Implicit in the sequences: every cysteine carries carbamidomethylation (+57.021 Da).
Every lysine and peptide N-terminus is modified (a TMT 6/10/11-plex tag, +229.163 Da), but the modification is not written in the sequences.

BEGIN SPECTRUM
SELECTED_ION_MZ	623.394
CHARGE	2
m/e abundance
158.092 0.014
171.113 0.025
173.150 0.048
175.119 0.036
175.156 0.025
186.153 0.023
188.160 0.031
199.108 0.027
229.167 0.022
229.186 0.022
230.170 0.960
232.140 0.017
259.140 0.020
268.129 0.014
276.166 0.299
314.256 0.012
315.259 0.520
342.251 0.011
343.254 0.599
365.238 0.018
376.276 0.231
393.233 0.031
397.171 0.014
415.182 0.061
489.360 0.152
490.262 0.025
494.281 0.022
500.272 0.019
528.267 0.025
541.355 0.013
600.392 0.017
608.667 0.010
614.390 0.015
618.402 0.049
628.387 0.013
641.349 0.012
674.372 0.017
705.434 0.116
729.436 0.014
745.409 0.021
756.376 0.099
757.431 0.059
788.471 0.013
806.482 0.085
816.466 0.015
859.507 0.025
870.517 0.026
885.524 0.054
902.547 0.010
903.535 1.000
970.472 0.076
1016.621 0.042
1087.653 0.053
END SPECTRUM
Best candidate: IPTSEIK 99%
PTMs: only the fixed ones
Formula: C51[13C]8H102N10[15N]2O16
Intensity explained: 79%
Source protein: UPF0457 protein SAV2173 (SAV2173, Q931G8)
Organism: Staphylococcus aureus
Measured neutral mass: 1244.773 Da
Peak assignments: int(PT-CO) (171.113) | int(PT) (199.108) | cleaved tag (230.170) | a_1 (315.259) | b_1 (343.254) | y_1 (376.276) | int(PTSE) (415.182) | y_2 (489.360) | int(PTSEI) (528.267) | b_3 (541.355) | y_3-H2O (600.392) | precursor-H2O²⁺ (614.390) | y_3 (618.402) | b_4 (628.387) | y_4 (705.434) | a_5 (729.436) | b_5 (757.431) | y_5-H2O (788.471) | y_5 (806.482) | b_6 (870.517) | y_6-H2O (885.524) | y_6 (903.535)

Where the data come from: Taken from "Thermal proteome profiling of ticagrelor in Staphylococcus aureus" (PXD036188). This one is from Staphylococcus aureus. The protease here was trypsin. The mass spectrometer used for acquisition was Q Exactive.